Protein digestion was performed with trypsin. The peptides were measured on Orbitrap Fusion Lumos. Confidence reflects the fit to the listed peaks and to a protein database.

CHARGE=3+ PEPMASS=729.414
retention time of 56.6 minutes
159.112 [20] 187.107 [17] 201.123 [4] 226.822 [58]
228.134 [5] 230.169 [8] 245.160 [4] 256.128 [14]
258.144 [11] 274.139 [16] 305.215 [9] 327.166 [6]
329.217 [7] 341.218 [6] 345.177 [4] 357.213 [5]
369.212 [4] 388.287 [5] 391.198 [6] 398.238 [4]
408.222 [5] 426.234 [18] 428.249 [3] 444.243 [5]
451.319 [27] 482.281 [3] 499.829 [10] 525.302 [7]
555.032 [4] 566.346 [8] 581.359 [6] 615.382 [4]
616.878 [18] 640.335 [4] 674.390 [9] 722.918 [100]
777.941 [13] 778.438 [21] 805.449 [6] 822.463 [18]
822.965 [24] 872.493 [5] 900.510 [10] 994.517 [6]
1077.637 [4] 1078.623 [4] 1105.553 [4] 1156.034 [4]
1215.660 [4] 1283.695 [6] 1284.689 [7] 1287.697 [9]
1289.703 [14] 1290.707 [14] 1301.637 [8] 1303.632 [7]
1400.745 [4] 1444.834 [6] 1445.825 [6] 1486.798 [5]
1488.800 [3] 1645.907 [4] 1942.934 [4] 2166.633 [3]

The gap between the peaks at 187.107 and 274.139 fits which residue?
The interval measures 87.032 and matches serine (S), residue mass 87.032.

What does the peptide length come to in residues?
Number of residues: 15.

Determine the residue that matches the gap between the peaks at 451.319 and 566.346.
The separation is 115.027, consistent with aspartate (D) at residue mass 115.027.

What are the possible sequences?
SVSLGVAQPDAYK[TMTpro]DK[TMTpro] 99%

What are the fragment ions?
159.112 a2; 187.107 b2; 201.123 int(SL); 228.134 int(GVA); 256.128 b3-H2O; 258.144 int(SLG); 274.139 b3; 305.215 cleaved tag; 341.218 int(LGVA); 357.213 int(VSLG); 369.212 b4-H2O; 426.234 b5-H2O; 444.243 b5; 451.319 y1; 499.829 y3++; 525.302 b6-H2O; 566.346 y2; 581.359 y4++; 616.878 y5++; 674.390 y6++; 722.918 y7++; 777.941 y8-H2O++; 778.438 y8-NH3++; 822.463 y9++; 822.965 y9++ 13C; 900.510 y11++; 994.517 int(PDAYK[TMTpro]D); 1444.834 y7; 1445.825 y7 13C

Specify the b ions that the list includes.
b2, b3 and b5.